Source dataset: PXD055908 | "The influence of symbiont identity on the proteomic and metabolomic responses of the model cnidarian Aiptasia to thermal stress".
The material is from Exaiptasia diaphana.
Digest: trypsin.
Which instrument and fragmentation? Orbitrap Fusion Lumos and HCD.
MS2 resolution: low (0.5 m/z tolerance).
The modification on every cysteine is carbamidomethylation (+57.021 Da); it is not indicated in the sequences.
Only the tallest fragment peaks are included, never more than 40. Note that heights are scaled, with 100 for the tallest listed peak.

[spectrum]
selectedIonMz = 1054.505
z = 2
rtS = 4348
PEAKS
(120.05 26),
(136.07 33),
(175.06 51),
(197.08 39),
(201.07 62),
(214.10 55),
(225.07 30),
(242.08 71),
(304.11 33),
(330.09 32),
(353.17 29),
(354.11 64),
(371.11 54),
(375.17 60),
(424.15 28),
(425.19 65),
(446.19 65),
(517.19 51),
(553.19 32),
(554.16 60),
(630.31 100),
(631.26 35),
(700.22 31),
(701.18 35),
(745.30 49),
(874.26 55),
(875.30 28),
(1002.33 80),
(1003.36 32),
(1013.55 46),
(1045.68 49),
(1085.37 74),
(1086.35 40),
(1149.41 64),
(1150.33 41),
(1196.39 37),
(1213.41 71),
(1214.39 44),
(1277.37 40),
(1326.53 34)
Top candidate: QLEAEFLQM(+15.99)QEDLAAAER [0.99]
Modified residues: oxidation on M9; Chemical formula: C89H142N24O33S; Backbone bonds with an ion: 13 of 17; From protein: Uncharacterized protein (A0A913XA20); Taxon: Exaiptasia diaphana; Measured neutral mass: 2106.995 Da; Order taken from the database: Q1-L2, A4-L7
Matched peaks: F immonium (120.05), y1 (175.06), a2 (214.10), b2-NH3 (225.07), b2 (242.08), y2 (304.11), b3-H2O (353.17), b3-NH3 (354.11), b3 (371.11), y3 (375.17), b4-H2O (424.15), y4 (446.19), y5 (517.19), b5-H2O (553.19), b5-NH3 (554.16), y6 (630.31), y6 13C (631.26), b6-H2O (700.22), y7 (745.30), y8 (874.26), y8 13C (875.30), y9 (1002.33), y9 13C (1003.36), precursor-H2O++ (1045.68), y10 (1149.41), y10 13C (1150.33), y11 (1277.37)